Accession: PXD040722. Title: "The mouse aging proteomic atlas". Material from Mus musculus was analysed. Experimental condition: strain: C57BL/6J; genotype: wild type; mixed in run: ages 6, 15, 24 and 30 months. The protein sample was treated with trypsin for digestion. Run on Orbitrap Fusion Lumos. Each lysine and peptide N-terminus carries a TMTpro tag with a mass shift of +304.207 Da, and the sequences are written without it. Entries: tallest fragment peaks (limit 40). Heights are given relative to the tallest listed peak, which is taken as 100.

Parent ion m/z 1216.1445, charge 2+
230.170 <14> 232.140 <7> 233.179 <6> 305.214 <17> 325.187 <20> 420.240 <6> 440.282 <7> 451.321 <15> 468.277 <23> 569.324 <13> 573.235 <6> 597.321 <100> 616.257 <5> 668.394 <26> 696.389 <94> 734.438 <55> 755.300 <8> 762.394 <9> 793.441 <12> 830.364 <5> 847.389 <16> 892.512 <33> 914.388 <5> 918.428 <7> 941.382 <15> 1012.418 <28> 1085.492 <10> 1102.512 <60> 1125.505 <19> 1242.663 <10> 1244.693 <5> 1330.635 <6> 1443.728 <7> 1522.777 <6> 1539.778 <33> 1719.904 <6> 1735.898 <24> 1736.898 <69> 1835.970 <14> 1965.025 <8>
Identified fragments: 232.140 -> y2; 847.389 -> y8; 918.428 -> y9; 1102.512 -> y11; 1539.778 -> y15; 1735.898 -> y17; 468.277 -> b1; 597.321 -> b2; 696.389 -> b3; 793.441 -> b4; 892.512 -> b5; 830.364 -> y8-NH3; 1085.492 -> y11-NH3; 440.282 -> a1; 569.324 -> a2; 668.394 -> a3; 325.187 -> internal PLN; 616.257 -> internal PSSTNE; 305.214 -> tag ion
ID: YEVPVPLNIPSAPSSTNEGR - very likely
Precursor error: +1.2 ppm
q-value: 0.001
Protein's organism: Mus musculus
Observed mass: 2430.274 Da